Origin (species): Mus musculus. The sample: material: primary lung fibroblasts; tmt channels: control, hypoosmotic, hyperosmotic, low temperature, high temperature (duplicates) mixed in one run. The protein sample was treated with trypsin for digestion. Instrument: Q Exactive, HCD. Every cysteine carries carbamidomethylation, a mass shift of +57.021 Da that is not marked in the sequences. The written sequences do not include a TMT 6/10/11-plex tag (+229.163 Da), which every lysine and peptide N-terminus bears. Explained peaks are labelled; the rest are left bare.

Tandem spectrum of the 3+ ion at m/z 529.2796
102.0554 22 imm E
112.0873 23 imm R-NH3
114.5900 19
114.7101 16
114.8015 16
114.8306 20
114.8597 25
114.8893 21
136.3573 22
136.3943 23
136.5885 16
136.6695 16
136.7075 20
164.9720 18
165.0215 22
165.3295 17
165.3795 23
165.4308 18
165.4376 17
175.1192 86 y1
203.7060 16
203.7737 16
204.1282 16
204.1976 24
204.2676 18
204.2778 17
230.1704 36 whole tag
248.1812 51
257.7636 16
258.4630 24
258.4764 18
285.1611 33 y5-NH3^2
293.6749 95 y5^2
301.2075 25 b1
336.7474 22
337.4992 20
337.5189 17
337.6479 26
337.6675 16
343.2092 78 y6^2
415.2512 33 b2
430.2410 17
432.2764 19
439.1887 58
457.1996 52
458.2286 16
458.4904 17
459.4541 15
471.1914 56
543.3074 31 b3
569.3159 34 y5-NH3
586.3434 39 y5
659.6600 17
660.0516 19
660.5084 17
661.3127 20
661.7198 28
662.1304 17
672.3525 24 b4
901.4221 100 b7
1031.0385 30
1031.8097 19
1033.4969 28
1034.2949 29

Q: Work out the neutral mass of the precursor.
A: Subtract 1.00728 from the m/z and multiply the result by 3: 1584.817 Da.

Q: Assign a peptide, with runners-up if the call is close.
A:
  ANQEGGDVPGTRR [very high, 99%]

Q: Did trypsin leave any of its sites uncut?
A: 1 (after R12).

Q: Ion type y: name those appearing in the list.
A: y1, y5 and y6.

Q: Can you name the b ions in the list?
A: b1, b2, b3, b4 and b7.